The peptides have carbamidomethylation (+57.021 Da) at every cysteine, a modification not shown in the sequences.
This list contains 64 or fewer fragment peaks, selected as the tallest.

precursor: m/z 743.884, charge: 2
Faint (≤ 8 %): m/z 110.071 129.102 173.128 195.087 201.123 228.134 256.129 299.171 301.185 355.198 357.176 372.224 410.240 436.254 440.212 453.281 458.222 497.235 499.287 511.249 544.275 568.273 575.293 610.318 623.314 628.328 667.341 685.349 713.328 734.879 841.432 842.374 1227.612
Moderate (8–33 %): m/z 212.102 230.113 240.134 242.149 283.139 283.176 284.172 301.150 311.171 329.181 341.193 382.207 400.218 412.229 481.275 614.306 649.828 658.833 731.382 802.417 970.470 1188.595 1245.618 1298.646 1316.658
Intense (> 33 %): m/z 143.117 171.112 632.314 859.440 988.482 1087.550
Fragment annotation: 284.17: y2, 341.19: y3, 412.23: y4, 575.29: y5, 632.31: y6, 731.38: y7, 802.42: y8, 859.44: y9, 988.48: y10, 1087.55: y11, 544.28: y11(2+), 1188.60: y12, 1245.62: y13, 623.31: y13(2+), 1316.66: y14, 658.83: y14(2+), 171.11: b2, 242.15: b3, 299.17: b4, 400.22: b5, 499.29: b6, 628.33: b7, 685.35: b8, 129.10: y1-H2O, 970.47: y10-H2O, 1227.61: y13-H2O, 614.31: y13-H2O(2+), 1298.65: y14-H2O, 649.83: y14-H2O(2+), 382.21: b5-H2O, 481.28: b6-H2O, 610.32: b7-H2O, 667.34: b8-H2O, 143.12: a2, 372.22: a5, 734.88: parent-H2O(2+), 173.13: TV-CO internal, 195.09: GH internal, 201.12: TV internal, 212.10: AGT-H2O internal, 228.13: VAG internal, 230.11: AGT internal, 329.18: VAGT internal, 357.18: VEGA internal, 110.07: immonium H
Proposed peptides:
- AVAGTVEGAVGYAGHK (confidence 99%)
Modifications: none
Matched intensity: 87%
Bond coverage: 13 of 15
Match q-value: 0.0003

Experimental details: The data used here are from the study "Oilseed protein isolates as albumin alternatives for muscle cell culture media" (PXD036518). Sample details: organism: Brassica napus; material: rapeseed protein isolate; extract: alkaline extraction, acid precipitation, soluble at pH 7.2, ultrafiltration 3 kDa. Proteins were proteolysed with trypsin. MS2 spectra: HCD, acquired on Orbitrap Exploris 480.